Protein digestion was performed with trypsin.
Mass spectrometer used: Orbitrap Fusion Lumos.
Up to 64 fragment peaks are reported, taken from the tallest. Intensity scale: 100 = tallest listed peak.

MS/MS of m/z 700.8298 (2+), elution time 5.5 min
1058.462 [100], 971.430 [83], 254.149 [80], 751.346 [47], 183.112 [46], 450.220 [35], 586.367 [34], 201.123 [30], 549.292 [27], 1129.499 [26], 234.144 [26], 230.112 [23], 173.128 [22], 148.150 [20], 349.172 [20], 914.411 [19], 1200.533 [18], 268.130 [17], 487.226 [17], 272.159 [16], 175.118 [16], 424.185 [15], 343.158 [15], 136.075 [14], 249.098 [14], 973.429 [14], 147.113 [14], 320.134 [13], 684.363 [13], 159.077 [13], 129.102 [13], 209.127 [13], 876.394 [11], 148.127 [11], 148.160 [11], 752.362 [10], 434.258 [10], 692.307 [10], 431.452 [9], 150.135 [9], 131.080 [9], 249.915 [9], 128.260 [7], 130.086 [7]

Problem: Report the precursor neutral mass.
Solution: With 1.00728 as the proton mass, (m/z − 1.00728) × 2 = 1399.645 Da.

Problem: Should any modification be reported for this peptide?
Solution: No, none to report.

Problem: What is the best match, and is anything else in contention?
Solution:
1. LSAASGYSDVTDSK (0.99)

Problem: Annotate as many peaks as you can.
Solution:
147.113,y(1)
234.144,y(2)
349.172,y(3)
450.220,y(4)
549.292,y(5)
751.346,y(7)
914.411,y(8)
971.430,y(9)
1058.462,y(10)
1129.499,y(11)
1200.533,y(12)
201.123,b(2)
272.159,b(3)
129.102,y(1)-18
130.086,y(1)-17
183.112,b(2)-18
254.149,b(3)-18
173.128,a(2)
131.080,SA-28 internal
159.077,SA internal
230.112,SAA internal
136.075,imm(Y)

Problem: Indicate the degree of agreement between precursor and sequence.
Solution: m/z calculated: 700.8306. Resulting error: -1.2 ppm.

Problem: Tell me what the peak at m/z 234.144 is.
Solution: Peak m/z 234.144 -> y(2): the last 2 residues (SK), charge 1+.

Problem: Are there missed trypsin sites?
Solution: The peptide contains none.

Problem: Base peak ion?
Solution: At m/z 1058.462 the ion is y(10), which denotes the last 10 residues (SGYSDVTDSK), charge 1+.